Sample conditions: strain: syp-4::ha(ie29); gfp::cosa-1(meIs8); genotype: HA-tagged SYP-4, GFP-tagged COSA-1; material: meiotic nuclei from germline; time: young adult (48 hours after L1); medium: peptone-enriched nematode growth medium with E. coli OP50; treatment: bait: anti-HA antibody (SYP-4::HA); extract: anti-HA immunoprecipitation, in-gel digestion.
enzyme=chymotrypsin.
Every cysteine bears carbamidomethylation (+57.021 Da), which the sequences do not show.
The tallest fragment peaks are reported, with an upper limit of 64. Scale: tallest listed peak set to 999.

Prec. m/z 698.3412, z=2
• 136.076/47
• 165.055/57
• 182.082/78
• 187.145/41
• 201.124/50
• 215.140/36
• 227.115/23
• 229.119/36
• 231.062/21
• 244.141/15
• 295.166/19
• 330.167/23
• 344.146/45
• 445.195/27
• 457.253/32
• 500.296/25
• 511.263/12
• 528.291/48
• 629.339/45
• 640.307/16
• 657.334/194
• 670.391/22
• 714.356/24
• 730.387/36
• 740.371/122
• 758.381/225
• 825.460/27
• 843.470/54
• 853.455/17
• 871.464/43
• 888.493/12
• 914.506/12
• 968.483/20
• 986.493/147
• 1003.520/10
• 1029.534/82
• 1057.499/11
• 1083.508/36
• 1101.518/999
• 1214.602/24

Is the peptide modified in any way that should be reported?
The answer is no.

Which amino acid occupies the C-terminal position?
Tyrosine, Y.

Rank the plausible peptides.
SRVNAETLDDIY
Estimated confidence: firm
Lower-ranked matches: none close

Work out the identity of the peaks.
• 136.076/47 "imm Y"
• 165.055/57 "?"
• 182.082/78 "y1"
• 187.145/41 "internal-TL-CO"
• 201.124/50 "internal-LD-CO"
• 215.140/36 "internal-TL"
• 227.115/23 "b2-NH3"
• 229.119/36 "internal-LD"
• 231.062/21 "internal-DD"
• 244.141/15 "b2"
• 295.166/19 "y2"
• 330.167/23 "internal-TLD"
• 344.146/45 "internal-LDD"
• 445.195/27 "internal-TLDD"
• 457.253/32 "b4"
• 500.296/25 "a5"
• 511.263/12 "b5-NH3"
• 528.291/48 "b5"
• 629.339/45 "a6"
• 640.307/16 "b6-NH3"
• 657.334/194 "b6"
• 670.391/22 "?"
• 714.356/24 "?"
• 730.387/36 "a7"
• 740.371/122 "b7-H2O"
• 758.381/225 "b7"
• 825.460/27 "?"
• 843.470/54 "a8"
• 853.455/17 "b8-H2O"
• 871.464/43 "b8"
• 888.493/12 "?"
• 914.506/12 "?"
• 968.483/20 "b9-H2O"
• 986.493/147 "b9"
• 1003.520/10 "?"
• 1029.534/82 "?"
• 1057.499/11 "?"
• 1083.508/36 "b10-H2O"
• 1101.518/999 "b10"
• 1214.602/24 "b11"